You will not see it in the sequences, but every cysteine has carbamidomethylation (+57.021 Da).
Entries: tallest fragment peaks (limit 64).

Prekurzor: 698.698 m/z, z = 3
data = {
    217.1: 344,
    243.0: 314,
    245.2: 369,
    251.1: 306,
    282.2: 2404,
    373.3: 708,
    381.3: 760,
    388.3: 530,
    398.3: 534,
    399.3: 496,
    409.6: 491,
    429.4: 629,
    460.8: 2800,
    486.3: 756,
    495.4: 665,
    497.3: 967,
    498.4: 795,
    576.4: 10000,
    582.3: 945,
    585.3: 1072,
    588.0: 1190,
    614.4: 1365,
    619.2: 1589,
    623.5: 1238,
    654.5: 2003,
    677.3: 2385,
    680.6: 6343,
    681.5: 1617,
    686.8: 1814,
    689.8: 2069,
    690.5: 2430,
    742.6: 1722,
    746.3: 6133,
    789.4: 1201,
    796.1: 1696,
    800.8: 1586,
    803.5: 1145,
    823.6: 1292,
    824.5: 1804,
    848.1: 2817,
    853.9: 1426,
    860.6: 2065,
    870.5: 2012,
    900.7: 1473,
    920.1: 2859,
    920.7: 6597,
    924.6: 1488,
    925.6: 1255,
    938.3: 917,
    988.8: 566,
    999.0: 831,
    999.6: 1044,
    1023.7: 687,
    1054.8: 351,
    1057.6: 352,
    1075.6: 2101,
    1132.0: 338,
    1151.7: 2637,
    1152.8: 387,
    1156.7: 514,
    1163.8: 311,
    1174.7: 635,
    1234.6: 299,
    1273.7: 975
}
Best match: EGLYTIPTAEVPLTNFYR[Label:13C(6)15N(4)]
Posterior probability: 65%
Competing matches: something else (confidence 35%)
Neutral mass: 2093.072 Da
Peaks accounted for: 282.2 is b3-H2O, 460.8 is y7^2+, 495.4 is y3, 588.0 is b11^2+, 677.3 is b6, 800.8 is b15^2+, 823.6 is y6, 920.7 is y7, 1057.6 is b10-H2O, 1075.6 is b10, 1156.7 is b11-H2O, 1174.7 is b11

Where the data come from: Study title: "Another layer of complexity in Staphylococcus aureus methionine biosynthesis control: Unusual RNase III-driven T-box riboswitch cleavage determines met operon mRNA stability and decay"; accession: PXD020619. The sample was taken from Staphylococcus aureus subsp. aureus str. Newman. The sample: strain: Newman; material: cells; medium: chemically defined medium without methionine; treatment: methionine addition after methionine deprivation; dose: 10 mM methionine. The proteins were cleaved with trypsin. MS2 resolution: low (0.5 m/z tolerance).